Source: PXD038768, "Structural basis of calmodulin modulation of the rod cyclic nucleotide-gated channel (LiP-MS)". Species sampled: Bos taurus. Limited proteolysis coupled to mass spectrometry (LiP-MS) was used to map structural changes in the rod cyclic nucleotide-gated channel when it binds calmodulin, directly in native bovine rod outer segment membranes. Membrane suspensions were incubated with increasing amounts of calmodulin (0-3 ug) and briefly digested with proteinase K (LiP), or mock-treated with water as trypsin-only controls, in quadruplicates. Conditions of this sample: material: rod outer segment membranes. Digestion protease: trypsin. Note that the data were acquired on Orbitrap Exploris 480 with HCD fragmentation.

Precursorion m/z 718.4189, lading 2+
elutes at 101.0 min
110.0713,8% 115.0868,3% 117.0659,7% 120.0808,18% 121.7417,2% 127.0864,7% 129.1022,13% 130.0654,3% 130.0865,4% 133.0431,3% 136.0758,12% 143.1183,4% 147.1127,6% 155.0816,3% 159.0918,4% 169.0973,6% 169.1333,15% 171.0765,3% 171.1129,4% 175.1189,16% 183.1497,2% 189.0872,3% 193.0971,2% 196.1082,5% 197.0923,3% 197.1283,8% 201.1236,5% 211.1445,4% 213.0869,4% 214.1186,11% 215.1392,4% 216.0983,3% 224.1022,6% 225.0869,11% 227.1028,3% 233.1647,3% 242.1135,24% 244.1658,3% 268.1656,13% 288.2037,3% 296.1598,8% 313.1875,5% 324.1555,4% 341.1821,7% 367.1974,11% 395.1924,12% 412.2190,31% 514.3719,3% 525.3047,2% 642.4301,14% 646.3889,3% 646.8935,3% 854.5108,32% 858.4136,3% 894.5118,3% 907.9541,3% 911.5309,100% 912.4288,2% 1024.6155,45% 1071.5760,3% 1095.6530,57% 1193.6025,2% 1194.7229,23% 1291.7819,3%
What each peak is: 117.0659: a1, 127.0864: internal GP-CO, 143.1183: internal VA-CO, 155.0816: internal GP, 169.1333: internal PV-CO, 171.1129: internal VA, 175.1189: y1, 197.1283: internal PV, 213.0869: internal PD, 214.1186: a2, 224.1022: b2-H2O, 242.1135: b2, 268.1656: internal PVA, 288.2037: y2, 313.1875: a3, 341.1821: b3, 412.2190: b4, 514.3719: y4, 525.3047: b5, 642.4301: y5, 646.3889: y12^2, 646.8935: y12^2 13C, 854.5108: y7, 894.5118: y8-NH3, 911.5309: y8, 1024.6155: y9, 1095.6530: y10, 1194.7229: y11, 1291.7819: y12
Call: [Carbamidomethyl]-SPVALGPDQILLR
Certainty: medium
Next best: -